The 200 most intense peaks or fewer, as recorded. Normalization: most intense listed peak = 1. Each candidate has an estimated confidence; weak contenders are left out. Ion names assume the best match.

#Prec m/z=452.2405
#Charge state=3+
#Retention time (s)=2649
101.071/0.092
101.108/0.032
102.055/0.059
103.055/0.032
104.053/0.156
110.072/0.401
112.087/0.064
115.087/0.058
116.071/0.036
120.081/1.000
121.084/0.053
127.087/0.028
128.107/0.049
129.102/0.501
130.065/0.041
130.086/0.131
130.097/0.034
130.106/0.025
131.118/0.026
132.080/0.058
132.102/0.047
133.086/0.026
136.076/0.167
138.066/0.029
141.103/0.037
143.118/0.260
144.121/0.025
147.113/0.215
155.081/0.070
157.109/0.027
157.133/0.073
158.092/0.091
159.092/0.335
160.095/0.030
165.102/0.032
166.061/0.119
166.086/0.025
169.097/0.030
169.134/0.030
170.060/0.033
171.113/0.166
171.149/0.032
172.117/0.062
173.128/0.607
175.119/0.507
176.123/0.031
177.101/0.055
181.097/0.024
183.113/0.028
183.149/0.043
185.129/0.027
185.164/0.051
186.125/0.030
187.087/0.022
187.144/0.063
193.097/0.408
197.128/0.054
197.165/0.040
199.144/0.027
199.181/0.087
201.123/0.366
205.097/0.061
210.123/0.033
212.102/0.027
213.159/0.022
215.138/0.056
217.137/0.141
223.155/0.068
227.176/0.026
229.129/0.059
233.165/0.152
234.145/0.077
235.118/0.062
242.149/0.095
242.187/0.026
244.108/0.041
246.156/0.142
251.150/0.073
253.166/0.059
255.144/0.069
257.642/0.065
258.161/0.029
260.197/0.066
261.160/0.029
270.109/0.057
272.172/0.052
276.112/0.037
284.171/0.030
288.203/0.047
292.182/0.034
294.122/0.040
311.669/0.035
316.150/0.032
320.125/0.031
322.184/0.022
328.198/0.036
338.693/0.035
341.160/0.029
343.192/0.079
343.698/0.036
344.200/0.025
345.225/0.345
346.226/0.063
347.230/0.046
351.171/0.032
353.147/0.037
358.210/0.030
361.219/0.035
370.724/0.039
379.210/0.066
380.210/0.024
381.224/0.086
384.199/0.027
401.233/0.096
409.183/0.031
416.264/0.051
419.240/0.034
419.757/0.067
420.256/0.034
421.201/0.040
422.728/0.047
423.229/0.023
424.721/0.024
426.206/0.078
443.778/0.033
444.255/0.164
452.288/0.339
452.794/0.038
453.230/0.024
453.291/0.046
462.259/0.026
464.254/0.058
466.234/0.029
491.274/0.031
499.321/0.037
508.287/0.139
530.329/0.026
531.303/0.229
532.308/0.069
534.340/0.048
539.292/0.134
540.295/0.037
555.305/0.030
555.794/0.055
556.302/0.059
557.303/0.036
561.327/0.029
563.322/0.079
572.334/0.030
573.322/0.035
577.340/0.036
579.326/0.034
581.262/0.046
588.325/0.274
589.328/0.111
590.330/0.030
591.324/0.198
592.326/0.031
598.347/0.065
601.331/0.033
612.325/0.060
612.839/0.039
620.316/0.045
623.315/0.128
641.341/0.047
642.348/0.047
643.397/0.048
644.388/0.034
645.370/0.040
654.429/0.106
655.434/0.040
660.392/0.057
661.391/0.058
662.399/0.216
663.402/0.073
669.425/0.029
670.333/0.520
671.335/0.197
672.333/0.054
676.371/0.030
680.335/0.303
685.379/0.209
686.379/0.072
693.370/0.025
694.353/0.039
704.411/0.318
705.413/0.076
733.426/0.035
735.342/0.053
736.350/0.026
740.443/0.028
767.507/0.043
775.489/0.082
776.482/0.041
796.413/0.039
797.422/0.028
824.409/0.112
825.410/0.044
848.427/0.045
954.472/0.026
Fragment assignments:
| m/z | ion |
|---|---|
| 175.119 | y(1) +R |
| 246.156 | y(2) +A |
| 345.225 | y(3) +V |
| 531.303 | y(4) +W |
| 588.325 | y(5) +G |
| 685.379 | y(6) +P |
| 343.192 | y(6)++ |
| 954.472 | y(9) +PGD |
| 555.794 | y(10)++ +R |
| 401.233 | b(3) +MLR |
| 555.305 | b(5) +PG |
| 670.333 | b(6) +D |
| 384.199 | b(7)++ +P |
| 824.409 | b(8) +G |
| 157.109 | y(1)-H2O |
| 158.092 | y(1)-NH3 |
| 229.129 | y(2)-NH3 |
| 328.198 | y(3)-NH3 |
| 257.642 | y(4)-NH3++ |
| 217.137 | a(2) |
| 796.413 | a(8) |
| 270.109 | internal-PGD |
| 341.160 | internal-PGW |
| 426.206 | internal-RPGD |
| 104.053 | imm M |
| 112.087 | imm R-NH3 |
| 159.092 | imm W |
| 160.095 | imm W isotope |
| 176.123 | y(1) isotope |
| 343.698 | y(6)++ isotope |
| 344.200 | y(6)++ 2nd isotope |
| 346.226 | y(3) isotope |
| 532.308 | y(4) isotope |
| 589.328 | y(5) isotope |
| 590.330 | y(5) 2nd isotope |
| 671.335 | b(6) isotope |
| 672.333 | b(6) 2nd isotope |
| 686.379 | y(6) isotope |
| 797.422 | a(8) isotope |
| 825.410 | b(8) isotope |
Peptide: MLRPGDPGWVAR
How sure: 99%
Also possible: -
Mods: none; Elemental formula: C60H95N19O15S; Precursor mass error: +1.5 ppm; Intensity explained: 27%; Precursor neutral mass: 1353.700 Da

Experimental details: Organism of origin: Drosophila melanogaster. Digestion protease: trypsin. Recorded with HCD fragmentation (instrument: Q Exactive).